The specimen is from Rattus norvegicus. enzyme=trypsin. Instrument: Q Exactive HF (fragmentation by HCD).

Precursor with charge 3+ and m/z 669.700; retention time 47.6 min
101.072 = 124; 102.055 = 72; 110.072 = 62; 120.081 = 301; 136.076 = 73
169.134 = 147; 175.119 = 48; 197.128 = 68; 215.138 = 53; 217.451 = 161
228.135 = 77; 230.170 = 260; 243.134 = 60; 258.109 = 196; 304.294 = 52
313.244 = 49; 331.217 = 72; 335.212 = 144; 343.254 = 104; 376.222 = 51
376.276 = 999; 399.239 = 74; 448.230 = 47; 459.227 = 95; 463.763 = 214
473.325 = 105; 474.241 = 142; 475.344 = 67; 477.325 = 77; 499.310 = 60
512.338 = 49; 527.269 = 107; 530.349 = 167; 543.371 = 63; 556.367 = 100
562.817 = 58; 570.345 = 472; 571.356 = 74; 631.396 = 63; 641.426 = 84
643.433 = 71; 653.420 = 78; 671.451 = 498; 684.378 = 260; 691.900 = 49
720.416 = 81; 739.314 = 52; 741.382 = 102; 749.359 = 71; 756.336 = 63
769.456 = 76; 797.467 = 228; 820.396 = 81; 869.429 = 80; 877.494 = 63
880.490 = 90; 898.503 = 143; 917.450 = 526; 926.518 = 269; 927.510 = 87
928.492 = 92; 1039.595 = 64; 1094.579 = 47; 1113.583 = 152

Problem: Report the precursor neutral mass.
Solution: Take the m/z, subtract 1.00728, multiply what remains by 3, and you get 2006.078 Da.

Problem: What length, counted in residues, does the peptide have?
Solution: Number of residues: 14.

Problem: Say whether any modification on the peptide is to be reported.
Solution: Yes, a TMT 6/10/11-plex tag on the N-terminus, trioxidation on C13 and a TMT 6/10/11-plex tag on K14.

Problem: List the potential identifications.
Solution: [+229.1629]-TPAAVQELVLDNC[+47.9847]K[+229.1629]
Confidence: very likely

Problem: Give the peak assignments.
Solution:
ion	m/z
y1	376.28
y2	527.27
y4	756.34
y5	869.43
b1	331.22
b3	499.31
b4	570.35
b6	797.47
b7	926.52
b8	1039.60
y4-17	739.31
Q immonium	101.07
E immonium	102.06
intact tag	230.17

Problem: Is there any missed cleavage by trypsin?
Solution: Count: 0.

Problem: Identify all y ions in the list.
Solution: y1, y2, y4 and y5.